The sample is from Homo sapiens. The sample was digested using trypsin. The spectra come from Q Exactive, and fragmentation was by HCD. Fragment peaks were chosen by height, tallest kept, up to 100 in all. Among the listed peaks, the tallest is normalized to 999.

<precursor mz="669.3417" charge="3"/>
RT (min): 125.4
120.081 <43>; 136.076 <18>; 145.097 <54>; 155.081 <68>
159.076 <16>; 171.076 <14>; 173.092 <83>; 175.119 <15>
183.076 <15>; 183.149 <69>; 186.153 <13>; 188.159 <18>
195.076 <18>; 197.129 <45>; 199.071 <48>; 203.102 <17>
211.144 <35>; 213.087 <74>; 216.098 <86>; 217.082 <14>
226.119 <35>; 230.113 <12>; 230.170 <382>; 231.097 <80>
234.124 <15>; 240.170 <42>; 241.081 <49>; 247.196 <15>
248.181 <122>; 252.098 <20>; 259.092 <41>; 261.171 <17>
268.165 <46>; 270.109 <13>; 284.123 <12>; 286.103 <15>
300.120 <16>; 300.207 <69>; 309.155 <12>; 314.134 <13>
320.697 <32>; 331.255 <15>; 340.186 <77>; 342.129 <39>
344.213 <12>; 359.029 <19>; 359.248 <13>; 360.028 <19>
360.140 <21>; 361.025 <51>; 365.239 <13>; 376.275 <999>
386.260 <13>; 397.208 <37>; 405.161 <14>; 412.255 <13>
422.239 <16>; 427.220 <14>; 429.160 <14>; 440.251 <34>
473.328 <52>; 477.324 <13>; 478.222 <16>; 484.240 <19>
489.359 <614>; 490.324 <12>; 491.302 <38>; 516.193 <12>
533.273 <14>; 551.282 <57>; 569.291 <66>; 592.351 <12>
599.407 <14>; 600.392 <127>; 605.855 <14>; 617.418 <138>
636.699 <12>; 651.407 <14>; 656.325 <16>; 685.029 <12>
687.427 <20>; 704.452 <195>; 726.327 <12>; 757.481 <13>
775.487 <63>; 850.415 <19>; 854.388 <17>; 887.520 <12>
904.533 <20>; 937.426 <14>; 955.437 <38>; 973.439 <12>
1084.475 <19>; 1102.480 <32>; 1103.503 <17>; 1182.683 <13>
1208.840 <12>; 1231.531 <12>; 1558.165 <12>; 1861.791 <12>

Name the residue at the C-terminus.
Lysine (K)

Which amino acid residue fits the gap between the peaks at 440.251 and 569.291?
The step is 129.040; glutamate (E) has residue mass 129.043 and matches it.

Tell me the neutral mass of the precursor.
Neutral mass: 2005.003 Da; formula: (m/z − 1.00728) × 3.

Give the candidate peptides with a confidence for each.
TAGPLESSETEEASQLK[TMT6plex]
Estimated confidence: near certain

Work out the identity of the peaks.
376.275 is y1, 489.359 is y2, 617.418 is y3, 704.452 is y4, 775.487 is y5, 904.533 is y6, 173.092 is b2, 230.113 is b3, 440.251 is b5, 569.291 is b6, 656.325 is b7, 973.439 is b10, 1102.480 is b11, 1231.531 is b12, 359.248 is y1-NH3, 599.407 is y3-H2O, 600.392 is y3-NH3, 687.427 is y4-NH3, 344.213 is y4-NH3²⁺, 757.481 is y5-H2O, 155.081 is b2-H2O, 309.155 is b4-H2O, 422.239 is b5-H2O, 551.282 is b6-H2O, 854.388 is b9-H2O, 955.437 is b10-H2O, 1084.475 is b11-H2O, 145.097 is a2, 412.255 is a5, 159.076 is int(AS), 183.149 is int(PL-CO), 199.071 is int(ES-H2O), 203.102 is int(ET-CO), 211.144 is int(PL), 213.087 is int(ET-H2O), 216.098 is int(SQ), 217.082 is int(ES), 226.119 is int(AGP), 231.097 is int(ET), 241.081 is int(EE-H2O), 259.092 is int(EE), 268.165 is int(GPL), 340.186 is int(PLE), 342.129 is int(ETE-H2O), 360.140 is int(ETE), 397.208 is int(GPLE), 405.161 is int(SSET), 427.220 is int(PLES), 230.170 is cleaved tag